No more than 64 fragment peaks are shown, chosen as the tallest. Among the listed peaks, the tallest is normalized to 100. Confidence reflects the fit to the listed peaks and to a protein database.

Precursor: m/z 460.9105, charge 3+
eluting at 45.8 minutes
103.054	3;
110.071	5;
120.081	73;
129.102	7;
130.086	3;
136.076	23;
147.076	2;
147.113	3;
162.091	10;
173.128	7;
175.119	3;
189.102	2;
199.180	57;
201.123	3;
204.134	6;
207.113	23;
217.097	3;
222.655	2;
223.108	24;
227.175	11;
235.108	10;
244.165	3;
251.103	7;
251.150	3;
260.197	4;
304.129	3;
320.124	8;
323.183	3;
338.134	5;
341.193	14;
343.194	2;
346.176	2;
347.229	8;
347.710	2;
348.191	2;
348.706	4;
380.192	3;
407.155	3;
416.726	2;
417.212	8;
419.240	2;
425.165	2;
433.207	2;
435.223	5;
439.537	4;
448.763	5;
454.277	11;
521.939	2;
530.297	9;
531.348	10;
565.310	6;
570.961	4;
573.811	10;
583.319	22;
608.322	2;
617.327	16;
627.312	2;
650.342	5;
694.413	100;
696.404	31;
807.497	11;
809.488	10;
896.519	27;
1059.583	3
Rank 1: FSSYSLLELHGK, 0.99
Modifications: none
Precursor error: +0.8 ppm
Matched intensity: 69%
Backbone bonds with an ion: 11 of 11
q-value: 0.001
From protein: Zinc finger protein sdc-3 (sdc-3, P34706)
Location: 2092-2103
Species: Caenorhabditis elegans
Interpreted peaks: 120.081 (Imm-F) | 199.180 (internal-LL-CO) | 696.404 (y6) | 896.519 (y8) | 223.108 (internal-SY-CO) | 207.113 (a2) | 136.076 (Imm-Y) | 583.319 (y5) | 617.327 (y11++) | 341.193 (y3) | 454.277 (y4) | 227.175 (internal-LL) | 573.811 (y10++) | 809.488 (y7) | 235.108 (b2) | 530.297 (y9++) | 320.124 (internal-SSY-H2O) | 129.102 (y1-H2O) | 173.128 (internal-SL-CO) | 251.103 (internal-SY) | 565.310 (y5-H2O) | 204.134 (y2) | 448.763 (y8++) | 110.071 (Imm-H) | 338.134 (internal-SSY) | 348.706 (y6++) | 147.113 (y1) | 201.123 (internal-SL) | 1059.583 (y9) | 217.097 (b2-H2O) | 251.150 (internal-LH) | 323.183 (y3-H2O) | 380.192 (internal-ELH) | 130.086 (y1-NH3) | 304.129 (b3-H2O) | 608.322 (y11-H2O++) | 425.165 (internal-SSYS)

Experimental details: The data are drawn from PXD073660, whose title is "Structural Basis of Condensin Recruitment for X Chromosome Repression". Species sampled: Caenorhabditis elegans. Protease used: trypsin. Which instrument? Orbitrap Ascend.